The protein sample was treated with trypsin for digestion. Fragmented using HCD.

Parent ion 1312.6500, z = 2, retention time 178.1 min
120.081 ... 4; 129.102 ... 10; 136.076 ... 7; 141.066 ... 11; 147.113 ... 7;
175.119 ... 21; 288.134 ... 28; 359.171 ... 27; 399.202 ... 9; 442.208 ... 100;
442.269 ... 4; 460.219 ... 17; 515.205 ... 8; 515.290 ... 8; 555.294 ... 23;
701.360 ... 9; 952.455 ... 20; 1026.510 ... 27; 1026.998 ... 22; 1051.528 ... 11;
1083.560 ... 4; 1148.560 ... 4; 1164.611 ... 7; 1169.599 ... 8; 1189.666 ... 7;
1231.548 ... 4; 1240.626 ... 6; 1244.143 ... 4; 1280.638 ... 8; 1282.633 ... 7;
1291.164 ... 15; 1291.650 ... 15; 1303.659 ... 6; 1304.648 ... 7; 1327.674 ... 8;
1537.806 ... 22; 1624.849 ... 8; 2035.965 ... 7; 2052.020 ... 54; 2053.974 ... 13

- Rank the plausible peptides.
  - [Carbamyl]-PFATIPSNESPLYLVNHGESGPVR, 99%

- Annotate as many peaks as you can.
  Imm-F (120.08); Imm-Y (136.08); b1+ (141.07); y1+ (175.12); b2+ (288.13); b3+ (359.17); b4-H2O+ (442.21); b4+ (460.22); y5+ (515.29); b5-H2O+ (555.29); y7+ (701.36); y9+ (952.46); y19++ (1026.51); y10+ (1051.53); y11+ (1164.61); precursor-H2O++ (1303.66); y12+ (1327.67); y14+ (1537.81); y15+ (1624.85); y19+ (2052.02)

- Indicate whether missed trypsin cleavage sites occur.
  Missed sites: 0.

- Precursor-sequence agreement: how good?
  theoretical_mz=1312.6588; error=-6.7 ppm.

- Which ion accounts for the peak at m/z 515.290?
  It is y5+ at m/z 515.290: the last 5 residues (SGPVR), charge 1+.